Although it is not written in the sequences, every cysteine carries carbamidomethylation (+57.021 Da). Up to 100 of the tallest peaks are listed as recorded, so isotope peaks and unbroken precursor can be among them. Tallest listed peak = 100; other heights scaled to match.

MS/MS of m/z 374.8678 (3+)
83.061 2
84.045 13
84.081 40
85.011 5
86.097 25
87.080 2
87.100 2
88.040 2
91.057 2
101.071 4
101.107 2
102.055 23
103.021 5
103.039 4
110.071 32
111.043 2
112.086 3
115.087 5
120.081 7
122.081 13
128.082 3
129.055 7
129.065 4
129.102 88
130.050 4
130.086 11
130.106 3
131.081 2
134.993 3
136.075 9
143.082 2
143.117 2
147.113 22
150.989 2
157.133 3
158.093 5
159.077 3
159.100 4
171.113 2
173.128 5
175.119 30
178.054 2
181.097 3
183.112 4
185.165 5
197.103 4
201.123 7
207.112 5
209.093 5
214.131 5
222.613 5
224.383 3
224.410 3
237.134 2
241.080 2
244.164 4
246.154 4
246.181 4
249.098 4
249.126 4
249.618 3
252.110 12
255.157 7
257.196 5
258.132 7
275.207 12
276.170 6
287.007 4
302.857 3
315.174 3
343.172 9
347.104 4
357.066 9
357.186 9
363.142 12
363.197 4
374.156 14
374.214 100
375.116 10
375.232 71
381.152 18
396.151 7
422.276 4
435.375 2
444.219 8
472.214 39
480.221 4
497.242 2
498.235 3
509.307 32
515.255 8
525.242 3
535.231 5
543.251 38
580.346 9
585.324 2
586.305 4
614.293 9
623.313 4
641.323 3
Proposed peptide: GREEAASFKK
Confidence: 0.99
Elemental formula: C48H79N15O16 | Error: -1.2 ppm | Explained intensity: 41% | Bonds covered: 8 of 9 | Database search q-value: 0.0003 | Source protein: Probable proteasome subunit alpha type-7 (PRE10, P21242) | Protein's organism: Saccharomyces cerevisiae | Measured neutral mass: 1121.582 Da | Order not shown by the fragments: G1-R2
Peak identities: 129.102 [y1-H2O], 84.081 [imm. K-NH3], 472.214 [b4], 543.251 [b5], 509.307 [y4], 102.055 [imm. E], 147.113 [y1], 84.045 [imm. E-H2O], 275.207 [y2], 130.086 [y1-NH3], 614.293 [b6], 580.346 [y5], 343.172 [b3], 515.255 [a5], 444.219 [a4], 120.081 [imm. F], 255.157 [y4²⁺], 214.131 [b2], 257.196 [y2-H2O], 246.154 [y4-H2O²⁺], 422.276 [y3], 197.103 [b2-NH3], 130.106 [y1-H2O M+1], 112.086 [imm. R-NH3], 315.174 [a3], 525.242 [b5-H2O], 101.107 [imm. K]

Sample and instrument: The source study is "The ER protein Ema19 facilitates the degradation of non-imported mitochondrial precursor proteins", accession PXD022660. Species listed for the study: Chlamydomonas reinhardtii and Saccharomyces cerevisiae. Sample conditions: material: cell lysate; medium: full medium with 2% glucose; extract: GFP-Trap co-immunoprecipitation, on-bead tryptic digest. Cleaved with trypsin. The spectra were recorded on Q Exactive HF. Peaks come from MaxQuant's processed lists, in which most multiply charged fragments are given as 1+.